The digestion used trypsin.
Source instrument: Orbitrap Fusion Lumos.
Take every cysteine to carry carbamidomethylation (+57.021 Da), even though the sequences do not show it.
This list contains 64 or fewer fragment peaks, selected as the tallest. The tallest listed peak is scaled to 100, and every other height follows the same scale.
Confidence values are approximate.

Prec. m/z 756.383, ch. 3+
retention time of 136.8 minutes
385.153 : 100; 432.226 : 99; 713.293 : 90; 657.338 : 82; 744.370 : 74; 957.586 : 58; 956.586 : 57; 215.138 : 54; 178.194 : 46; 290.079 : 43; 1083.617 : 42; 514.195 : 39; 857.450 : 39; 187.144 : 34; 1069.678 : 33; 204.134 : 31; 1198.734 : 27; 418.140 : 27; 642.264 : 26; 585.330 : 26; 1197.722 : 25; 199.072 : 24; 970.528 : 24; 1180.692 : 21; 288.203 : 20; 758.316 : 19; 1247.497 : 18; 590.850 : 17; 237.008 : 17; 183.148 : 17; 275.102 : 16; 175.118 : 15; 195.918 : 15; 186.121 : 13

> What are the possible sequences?
[-17.0265]-QLCEQAPSTSVLLLSPQPMGK (very strong)

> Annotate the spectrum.
204.134: y2, 290.079: internal CE, 385.153: b3, 418.140: internal CEQ, 432.226: y4, 514.195: b4, 657.338: y6, 713.293: b6, 744.370: y7, 857.450: y8, 970.528: y9, 1083.617: y10

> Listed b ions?
b3, b4 and b6.